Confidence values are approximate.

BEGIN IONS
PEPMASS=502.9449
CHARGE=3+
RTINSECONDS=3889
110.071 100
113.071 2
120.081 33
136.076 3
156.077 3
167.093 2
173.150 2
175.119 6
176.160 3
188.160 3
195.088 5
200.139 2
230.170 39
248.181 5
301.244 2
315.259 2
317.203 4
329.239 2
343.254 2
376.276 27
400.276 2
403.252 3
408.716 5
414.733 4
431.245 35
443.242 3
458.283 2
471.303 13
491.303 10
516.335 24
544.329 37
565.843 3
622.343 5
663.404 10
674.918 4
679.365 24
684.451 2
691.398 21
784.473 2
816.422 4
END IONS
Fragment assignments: Imm-H = 110.07, Imm-F = 120.08, int. HG-CO = 167.09, int. HG = 195.09, tag ion = 230.17, b1 = 317.20, y1 = 376.28, a2 = 403.25, y5^2 = 408.72, b5^2 = 414.73, b2 = 431.25, b6^2 = 443.24, y2 = 491.30, a3 = 516.34, b3 = 544.33, y3 = 622.34, a4 = 663.40, y4 = 679.37, b4 = 691.40, y5 = 816.42
ID: [TMT6plex]-SNLFHGMDK[TMT6plex] (confidence 99%)
Modifications: a TMT 6/10/11-plex tag on the N-terminus and a TMT 6/10/11-plex tag on K9 | Theoretical neutral mass: 1505.8066 Da | Error: +4.1 ppm | Share of listed intensity explained: 86% | From protein: Eukaryotic translation initiation factor 3 subunit M (EIF3M, Q7L2H7) | Protein's organism: Homo sapiens | Observed mass: 1505.813 Da

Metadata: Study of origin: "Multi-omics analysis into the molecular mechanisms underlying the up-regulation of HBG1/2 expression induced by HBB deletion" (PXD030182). Species: Homo sapiens. FASP trypsin digestion, 6-plex TMT labelling, HPLC peptide fractionation, TiO2 phosphopeptide enrichment; nano-LC (EASY-nLC 1000) C18 gradient with formic acid/acetonitrile, Orbitrap Exploris 480, DDA top-15 HCD. The sample: strain: HUDEP2; material: cells; mixed conditions: wild type and HBB knockout. The digest was prepared with trypsin. Fragmentation used: HCD.